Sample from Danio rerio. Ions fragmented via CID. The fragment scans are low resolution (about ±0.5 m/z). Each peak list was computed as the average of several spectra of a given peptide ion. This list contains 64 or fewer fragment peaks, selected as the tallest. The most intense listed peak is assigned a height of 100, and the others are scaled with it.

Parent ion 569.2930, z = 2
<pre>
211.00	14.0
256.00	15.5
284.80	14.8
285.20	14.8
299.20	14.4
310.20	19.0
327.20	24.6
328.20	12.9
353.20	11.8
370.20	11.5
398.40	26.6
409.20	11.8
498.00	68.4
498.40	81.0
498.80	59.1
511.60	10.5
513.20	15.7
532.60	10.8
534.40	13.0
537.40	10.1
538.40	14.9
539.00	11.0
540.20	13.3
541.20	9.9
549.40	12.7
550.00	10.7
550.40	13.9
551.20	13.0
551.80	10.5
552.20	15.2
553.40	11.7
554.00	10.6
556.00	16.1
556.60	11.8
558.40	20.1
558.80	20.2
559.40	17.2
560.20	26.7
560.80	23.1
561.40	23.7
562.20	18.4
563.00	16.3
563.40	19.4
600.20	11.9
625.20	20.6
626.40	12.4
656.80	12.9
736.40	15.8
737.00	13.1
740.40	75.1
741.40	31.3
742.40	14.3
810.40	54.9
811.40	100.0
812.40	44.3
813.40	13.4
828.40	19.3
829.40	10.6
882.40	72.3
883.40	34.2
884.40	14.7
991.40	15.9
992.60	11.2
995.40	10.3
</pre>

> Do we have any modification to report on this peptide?
None.

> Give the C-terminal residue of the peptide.
Lysine, symbol K.

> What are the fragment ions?
310.20 -> y2, 409.20 -> y3, 538.40 -> y4, 625.20 -> y5, 740.40 -> y6, 811.40 -> y7, 882.40 -> y8, 995.40 -> y9, 498.40 -> y9^2, 327.20 -> b4, 513.20 -> b6, 828.40 -> b9, 991.40 -> b10, 810.40 -> b9-18, 299.20 -> a4, 560.20 -> precursor-18^2, 741.40 -> y6+i, 812.40 -> y7+i, 829.40 -> b9+i, 883.40 -> y8+i, 992.60 -> b10+i

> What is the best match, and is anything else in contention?
AAIAADSEVYK
Posterior probability: 99%

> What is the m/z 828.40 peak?
The m/z 828.40 peak is b9, meaning the first 9 residues (AAIAADSEV), charge 1+.